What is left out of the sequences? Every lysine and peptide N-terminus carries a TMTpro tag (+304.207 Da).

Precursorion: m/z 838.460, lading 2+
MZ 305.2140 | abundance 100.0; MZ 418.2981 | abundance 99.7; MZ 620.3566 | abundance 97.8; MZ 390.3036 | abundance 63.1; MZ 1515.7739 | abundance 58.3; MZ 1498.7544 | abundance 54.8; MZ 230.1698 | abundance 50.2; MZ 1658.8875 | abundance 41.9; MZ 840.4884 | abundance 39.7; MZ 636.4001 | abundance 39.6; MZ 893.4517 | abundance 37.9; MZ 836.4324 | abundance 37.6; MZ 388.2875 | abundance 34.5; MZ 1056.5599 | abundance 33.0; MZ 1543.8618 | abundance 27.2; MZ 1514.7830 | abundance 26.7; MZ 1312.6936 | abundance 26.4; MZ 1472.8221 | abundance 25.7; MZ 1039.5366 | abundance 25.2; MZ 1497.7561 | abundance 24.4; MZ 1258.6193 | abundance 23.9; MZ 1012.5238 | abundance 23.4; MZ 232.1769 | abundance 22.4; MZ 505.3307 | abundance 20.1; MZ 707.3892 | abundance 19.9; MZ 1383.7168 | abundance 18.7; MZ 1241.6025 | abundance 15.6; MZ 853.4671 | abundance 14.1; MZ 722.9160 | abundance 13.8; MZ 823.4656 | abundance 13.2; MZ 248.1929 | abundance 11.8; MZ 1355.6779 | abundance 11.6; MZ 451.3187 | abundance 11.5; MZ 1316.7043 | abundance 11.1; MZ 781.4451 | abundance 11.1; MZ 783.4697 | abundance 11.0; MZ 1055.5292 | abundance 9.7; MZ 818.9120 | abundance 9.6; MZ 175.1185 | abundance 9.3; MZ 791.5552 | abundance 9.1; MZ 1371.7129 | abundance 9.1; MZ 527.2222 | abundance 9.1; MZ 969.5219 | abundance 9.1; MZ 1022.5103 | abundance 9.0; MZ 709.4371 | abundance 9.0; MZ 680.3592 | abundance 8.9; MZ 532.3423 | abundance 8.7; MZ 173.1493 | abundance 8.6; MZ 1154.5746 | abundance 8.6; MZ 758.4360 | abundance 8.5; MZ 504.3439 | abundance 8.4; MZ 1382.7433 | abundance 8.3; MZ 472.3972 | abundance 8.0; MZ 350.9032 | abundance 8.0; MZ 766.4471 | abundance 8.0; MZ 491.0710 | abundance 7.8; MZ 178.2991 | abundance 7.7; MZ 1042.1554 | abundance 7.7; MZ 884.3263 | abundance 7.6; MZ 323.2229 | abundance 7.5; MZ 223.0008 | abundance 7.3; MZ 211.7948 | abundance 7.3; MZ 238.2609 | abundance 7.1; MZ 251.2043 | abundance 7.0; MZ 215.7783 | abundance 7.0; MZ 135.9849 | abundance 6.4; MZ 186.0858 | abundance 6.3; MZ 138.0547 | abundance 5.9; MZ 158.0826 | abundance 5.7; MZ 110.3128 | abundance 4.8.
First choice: ISDSEGFKAN
Reliability: firm, 99%
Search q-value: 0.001 | Species: Mus musculus | Measured neutral mass: 1674.905 Da
Annotated peaks:
cleaved tag: 305.2140
b(1): 418.2981
b(3): 620.3566
a(1): 390.3036
y(5): 840.4884
y(3): 636.4001
b(6): 893.4517
b(5): 836.4324
y(7): 1056.5599
b(9): 1543.8618
b(8): 1472.8221
y(7)-NH3: 1039.5366
y(9): 1258.6193
b(2): 505.3307
b(4): 707.3892
y(9)-NH3: 1241.6025
y(5)-NH3: 823.4656
y(4): 783.4697
b(7)-H2O: 1022.5103
int KA: 504.3439
y(4)-NH3: 766.4471
y(2)-H2O: 186.0858

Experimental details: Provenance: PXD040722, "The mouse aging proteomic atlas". Material from Mus musculus was analysed. The proteins underwent trypsin digestion. The data come from Orbitrap Fusion Lumos.